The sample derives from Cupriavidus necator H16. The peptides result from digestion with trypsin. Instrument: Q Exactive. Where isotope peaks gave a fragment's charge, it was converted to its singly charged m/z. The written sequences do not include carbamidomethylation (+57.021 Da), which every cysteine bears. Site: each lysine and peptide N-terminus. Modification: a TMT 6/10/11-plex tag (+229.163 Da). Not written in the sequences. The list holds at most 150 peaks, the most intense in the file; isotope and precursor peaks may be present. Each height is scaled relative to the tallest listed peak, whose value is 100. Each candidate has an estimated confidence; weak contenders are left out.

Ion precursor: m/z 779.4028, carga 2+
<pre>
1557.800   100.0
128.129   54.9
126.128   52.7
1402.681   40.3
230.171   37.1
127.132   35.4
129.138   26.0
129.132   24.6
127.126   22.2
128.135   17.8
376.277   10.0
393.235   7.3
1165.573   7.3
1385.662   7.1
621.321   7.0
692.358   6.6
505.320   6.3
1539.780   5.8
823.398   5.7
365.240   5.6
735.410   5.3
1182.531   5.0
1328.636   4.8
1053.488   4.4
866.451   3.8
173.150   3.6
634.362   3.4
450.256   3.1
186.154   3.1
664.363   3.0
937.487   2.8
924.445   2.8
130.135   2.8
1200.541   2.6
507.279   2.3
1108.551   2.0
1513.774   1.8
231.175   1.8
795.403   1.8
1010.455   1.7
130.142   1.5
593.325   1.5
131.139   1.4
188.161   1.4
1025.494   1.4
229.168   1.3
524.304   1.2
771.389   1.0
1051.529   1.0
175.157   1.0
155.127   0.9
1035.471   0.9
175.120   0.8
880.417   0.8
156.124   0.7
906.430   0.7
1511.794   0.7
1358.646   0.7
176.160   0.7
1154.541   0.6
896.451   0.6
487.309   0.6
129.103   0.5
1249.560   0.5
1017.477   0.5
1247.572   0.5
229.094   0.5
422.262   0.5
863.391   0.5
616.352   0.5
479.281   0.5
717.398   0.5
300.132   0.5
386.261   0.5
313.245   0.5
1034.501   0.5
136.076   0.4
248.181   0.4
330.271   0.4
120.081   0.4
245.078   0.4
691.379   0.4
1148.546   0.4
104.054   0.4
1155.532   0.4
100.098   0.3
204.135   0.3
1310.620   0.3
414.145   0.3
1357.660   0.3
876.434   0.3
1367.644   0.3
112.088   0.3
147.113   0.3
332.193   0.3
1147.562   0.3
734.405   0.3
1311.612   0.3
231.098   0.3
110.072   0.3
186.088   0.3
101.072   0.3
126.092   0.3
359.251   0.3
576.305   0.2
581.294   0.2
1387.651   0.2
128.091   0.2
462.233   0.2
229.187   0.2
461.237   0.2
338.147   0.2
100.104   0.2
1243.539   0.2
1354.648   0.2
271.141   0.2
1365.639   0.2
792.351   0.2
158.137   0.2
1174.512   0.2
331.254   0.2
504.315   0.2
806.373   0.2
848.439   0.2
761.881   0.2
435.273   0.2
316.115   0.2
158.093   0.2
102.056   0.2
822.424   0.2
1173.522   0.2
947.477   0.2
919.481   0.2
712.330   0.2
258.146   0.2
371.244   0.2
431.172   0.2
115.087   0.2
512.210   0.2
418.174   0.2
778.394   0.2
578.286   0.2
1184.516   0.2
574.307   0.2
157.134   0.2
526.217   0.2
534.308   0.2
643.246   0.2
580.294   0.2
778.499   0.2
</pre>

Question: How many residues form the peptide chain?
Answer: Residues: 10.

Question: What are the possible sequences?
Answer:
- YGGNAMTEEK (0.99)

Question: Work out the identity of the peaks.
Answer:
1557.800,p
128.129,reporter
126.128,reporter
230.171,cleaved tag
127.132,reporter
129.138,reporter
129.132,reporter
127.126,reporter
128.135,reporter
376.277,y1
393.235,b1
1165.573,y9
621.321,b4
692.358,b5
505.320,y2
823.398,b6
365.240,a1
735.410,y4
1182.531,b9
1053.488,b8
866.451,y5
634.362,y3
450.256,b2
664.363,a5
937.487,y6
924.445,b7
130.135,reporter
507.279,b3
1108.551,y8
231.175,cleaved tag M+1
795.403,a6
130.142,reporter
593.325,a4
131.139,reporter
1025.494,a8
1051.529,y7
1035.471,b8-H2O
906.430,b7-H2O
1154.541,a9
896.451,a7
487.309,y2-H2O
229.094,internal GGN
422.262,a2
616.352,y3-H2O
479.281,a3
717.398,y4-H2O
300.132,internal GGNA
1034.501,y7-NH3
136.076,immonium Y
1148.546,y9-NH3
104.054,immonium M
1147.562,y9-H2O
359.251,y1-NH3
806.373,b6-NH3
848.439,y5-H2O
102.056,immonium E
919.481,y6-H2O
418.174,internal NAMT